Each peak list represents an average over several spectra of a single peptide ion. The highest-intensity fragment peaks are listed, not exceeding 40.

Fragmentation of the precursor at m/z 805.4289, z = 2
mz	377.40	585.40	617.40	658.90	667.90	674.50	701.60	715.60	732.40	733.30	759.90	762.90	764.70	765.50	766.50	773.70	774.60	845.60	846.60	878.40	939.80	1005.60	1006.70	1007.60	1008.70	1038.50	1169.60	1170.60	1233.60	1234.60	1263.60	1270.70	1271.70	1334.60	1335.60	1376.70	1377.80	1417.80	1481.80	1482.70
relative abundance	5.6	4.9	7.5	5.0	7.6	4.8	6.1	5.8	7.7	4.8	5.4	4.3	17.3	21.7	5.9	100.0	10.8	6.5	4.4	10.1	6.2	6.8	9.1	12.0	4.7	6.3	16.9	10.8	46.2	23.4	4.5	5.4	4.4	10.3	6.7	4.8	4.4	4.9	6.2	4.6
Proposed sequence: KFTPEEISAM[Oxidation]ILSK (0.99)
Modified residues: oxidation on M10
Matched intensity: 49%
Protein's organism: Schizosaccharomyces pombe
Order not shown by the fragments: P4-E5, S8-I11, S13-K14
Peaks accounted for: y7 (765.50), y8 (878.40), y9 (1007.60), y11 (1233.60), y11^2 (617.40), y12 (1334.60), y12^2 (667.90), y13 (1481.80), b3 (377.40), b6 (732.40), b7 (845.60), b11 (1263.60), b12 (1376.70), y12-18^2 (658.90), b5-18 (585.40), b6+i (733.30), y7+i (766.50), b7+i (846.60), y9+i (1008.70), y11+i (1234.60), y12+i (1335.60), b12+i (1377.80), y13+i (1482.70)

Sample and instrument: Species of origin: Schizosaccharomyces pombe. MS2 fragmentation method: CID. Fragments were measured at unit resolution, so match them within 0.5 m/z.